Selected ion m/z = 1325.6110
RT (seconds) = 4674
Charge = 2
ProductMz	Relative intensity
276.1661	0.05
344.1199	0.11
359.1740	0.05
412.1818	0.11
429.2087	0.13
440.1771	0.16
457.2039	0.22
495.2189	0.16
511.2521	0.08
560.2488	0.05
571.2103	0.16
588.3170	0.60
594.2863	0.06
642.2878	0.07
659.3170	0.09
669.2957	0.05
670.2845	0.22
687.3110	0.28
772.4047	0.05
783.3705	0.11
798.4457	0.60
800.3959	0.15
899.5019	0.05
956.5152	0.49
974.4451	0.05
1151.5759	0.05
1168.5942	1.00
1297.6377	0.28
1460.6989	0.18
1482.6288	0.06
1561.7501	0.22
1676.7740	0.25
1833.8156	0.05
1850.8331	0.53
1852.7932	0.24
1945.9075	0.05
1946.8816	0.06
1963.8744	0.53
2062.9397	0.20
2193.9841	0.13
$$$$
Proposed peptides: {"GGDNIMVLC[Propionamide]DTYEPDGTPLPTNTR": "90%"}
Modifications: propionamide on C9
Formula: C111H176N30O41S2
Precursor mass error: +0.9 ppm
Backbone bonds with an ion: 13 of 23
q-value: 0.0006
Neutral mass: 2649.207 Da
Order not shown by the fragments: G1-N4, M6-V7, P14-D15, P18-N22, T23-R24
Fragment annotation:
m/z 276.1661: y2
m/z 798.4457: y7
m/z 899.5019: y8
m/z 956.5152: y9
m/z 1168.5942: y11
m/z 1297.6377: y12
m/z 1460.6989: y13
m/z 1561.7501: y14
m/z 1676.7740: y15
m/z 1850.8331: y16
m/z 344.1199: b4
m/z 457.2039: b5
m/z 687.3110: b7
m/z 800.3959: b8
m/z 974.4451: b9
m/z 1482.6288: b13
m/z 1151.5759: y11-NH3
m/z 1945.9075: y17-H2O
m/z 1946.8816: y17-NH3
m/z 440.1771: b5-NH3
m/z 669.2957: b7-H2O
m/z 670.2845: b7-NH3
m/z 783.3705: b8-NH3
m/z 429.2087: a5
m/z 659.3170: a7
m/z 772.4047: a8
m/z 359.1740: int(NIM)

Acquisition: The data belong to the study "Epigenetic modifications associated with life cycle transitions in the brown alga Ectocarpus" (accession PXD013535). Taxonomy: Ectocarpus siliculosus. Recorded for this sample: strain: Ec32; material: histones from isolated nuclei; extract: acid-extracted histones, SDS-PAGE gel band, protease digest. The proteins had been digested by trypsin. Acquisition: HCD on Q Exactive HF-X.